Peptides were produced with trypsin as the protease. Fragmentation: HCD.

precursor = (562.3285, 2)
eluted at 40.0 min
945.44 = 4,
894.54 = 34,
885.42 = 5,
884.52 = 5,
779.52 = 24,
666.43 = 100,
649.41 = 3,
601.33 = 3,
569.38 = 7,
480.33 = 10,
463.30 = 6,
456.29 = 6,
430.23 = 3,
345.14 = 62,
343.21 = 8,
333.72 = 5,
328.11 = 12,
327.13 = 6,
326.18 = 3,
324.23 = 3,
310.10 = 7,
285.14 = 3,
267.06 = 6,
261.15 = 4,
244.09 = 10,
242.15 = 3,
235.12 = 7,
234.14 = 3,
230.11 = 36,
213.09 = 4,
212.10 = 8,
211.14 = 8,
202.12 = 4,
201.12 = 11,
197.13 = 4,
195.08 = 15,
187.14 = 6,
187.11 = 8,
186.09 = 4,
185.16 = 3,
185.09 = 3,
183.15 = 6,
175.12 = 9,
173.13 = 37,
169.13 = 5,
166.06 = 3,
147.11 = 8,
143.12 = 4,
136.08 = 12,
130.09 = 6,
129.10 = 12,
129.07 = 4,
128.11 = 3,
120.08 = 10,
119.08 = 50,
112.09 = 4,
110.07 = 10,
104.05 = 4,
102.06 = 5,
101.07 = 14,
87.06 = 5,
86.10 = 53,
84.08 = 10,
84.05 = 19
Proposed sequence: TQDLPLIRPA, probability 99%
Mods: none
Calculated mass: 1122.6397 Da
Mass error: +2.4 ppm
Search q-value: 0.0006
Order not shown by the fragments: T1-Q2, P9-A10
Labelled peaks:
945.44 = 4 "unassigned",
894.54 = 34 "y8",
885.42 = 5 "unassigned",
884.52 = 5 "unassigned",
779.52 = 24 "y7",
666.43 = 100 "y6",
649.41 = 3 "y6-NH3",
601.33 = 3 "unassigned",
569.38 = 7 "y5",
480.33 = 10 "internal PLIR",
463.30 = 6 "unassigned",
456.29 = 6 "y4",
430.23 = 3 "unassigned",
345.14 = 62 "b3",
343.21 = 8 "y3",
333.72 = 5 "y6++",
328.11 = 12 "b3-NH3",
327.13 = 6 "b3-H2O",
326.18 = 3 "unassigned",
324.23 = 3 "internal LPL",
310.10 = 7 "unassigned",
285.14 = 3 "unassigned",
267.06 = 6 "unassigned",
261.15 = 4 "unassigned",
244.09 = 10 "internal QD",
242.15 = 3 "unassigned",
235.12 = 7 "unassigned",
234.14 = 3 "unassigned",
230.11 = 36 "b2",
213.09 = 4 "b2-NH3",
212.10 = 8 "b2-H2O",
211.14 = 8 "internal LP",
202.12 = 4 "a2",
201.12 = 11 "unassigned",
197.13 = 4 "unassigned",
195.08 = 15 "unassigned",
187.14 = 6 "unassigned",
187.11 = 8 "y2",
186.09 = 4 "unassigned",
185.16 = 3 "unassigned",
185.09 = 3 "unassigned",
183.15 = 6 "internal LP-CO",
175.12 = 9 "unassigned",
173.13 = 37 "unassigned",
169.13 = 5 "unassigned",
166.06 = 3 "unassigned",
147.11 = 8 "unassigned",
143.12 = 4 "unassigned",
136.08 = 12 "unassigned",
130.09 = 6 "unassigned",
129.10 = 12 "unassigned",
129.07 = 4 "unassigned",
128.11 = 3 "unassigned",
120.08 = 10 "unassigned",
119.08 = 50 "unassigned",
112.09 = 4 "R-NH3 immonium",
110.07 = 10 "unassigned",
104.05 = 4 "unassigned",
102.06 = 5 "unassigned",
101.07 = 14 "Q immonium",
87.06 = 5 "unassigned",
86.10 = 53 "L/I immonium",
84.08 = 10 "unassigned",
84.05 = 19 "Q-NH3 immonium"